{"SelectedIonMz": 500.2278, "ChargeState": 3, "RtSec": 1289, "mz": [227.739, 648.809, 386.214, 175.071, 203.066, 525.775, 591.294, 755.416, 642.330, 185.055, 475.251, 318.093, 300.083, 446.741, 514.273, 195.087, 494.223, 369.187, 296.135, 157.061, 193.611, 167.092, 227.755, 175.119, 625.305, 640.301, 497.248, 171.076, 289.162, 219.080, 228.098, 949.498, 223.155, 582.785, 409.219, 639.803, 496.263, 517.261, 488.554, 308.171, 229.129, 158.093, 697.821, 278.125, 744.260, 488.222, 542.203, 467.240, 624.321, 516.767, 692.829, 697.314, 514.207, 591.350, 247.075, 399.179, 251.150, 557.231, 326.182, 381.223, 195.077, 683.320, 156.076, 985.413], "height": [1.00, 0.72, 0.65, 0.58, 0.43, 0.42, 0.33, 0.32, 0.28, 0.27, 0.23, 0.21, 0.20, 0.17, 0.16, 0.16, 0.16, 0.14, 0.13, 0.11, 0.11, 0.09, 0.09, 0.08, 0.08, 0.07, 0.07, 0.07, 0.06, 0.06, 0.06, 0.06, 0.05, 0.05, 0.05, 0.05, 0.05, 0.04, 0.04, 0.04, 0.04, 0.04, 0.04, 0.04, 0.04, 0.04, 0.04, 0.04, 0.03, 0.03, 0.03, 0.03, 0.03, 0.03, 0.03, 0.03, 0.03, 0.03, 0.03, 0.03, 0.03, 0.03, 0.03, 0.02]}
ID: DSDMTGHIQQPGGR (99%)
Mods: none | Share of listed intensity explained: 78% | Cleavages seen: 11 of 13 | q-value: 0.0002 | Precursor neutral mass: 1497.662 Da | Order not shown by the fragments: D1-S2
Marked peaks: y12²⁺ (648.809), y4 (386.214), a2 (175.071), b2 (203.066), y10²⁺ (525.775), y11²⁺ (591.294), y7 (755.416), y6 (642.330), b2-H2O (185.055), y9²⁺ (475.251), b3 (318.093), b3-H2O (300.083), y8²⁺ (446.741), y5 (514.273), GH internal (195.087), precursor-H2O³⁺ (494.223), y4-NH3 (369.187), TGH internal (296.135), y4²⁺ (193.611), GH-CO internal (167.092), y1 (175.119), y6-NH3 (625.305), y12-NH3²⁺ (640.301), y5-NH3 (497.248), y3 (289.162), DM-CO internal (219.080), y9 (949.498), HI-CO internal (223.155), y11-NH3²⁺ (582.785), TGHI internal (409.219), y12-H2O²⁺ (639.803), y10-NH3²⁺ (517.261), GHI internal (308.171), y1-NH3 (158.093), TGH-H2O internal (278.125), b7 (744.260), y10-H2O²⁺ (516.767), DM internal (247.075), HI internal (251.150), b10²⁺ (557.231), y13-H2O²⁺ (683.320), b9 (985.413)

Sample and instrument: Proteolytic enzyme: trypsin. Fragmentation was done with HCD.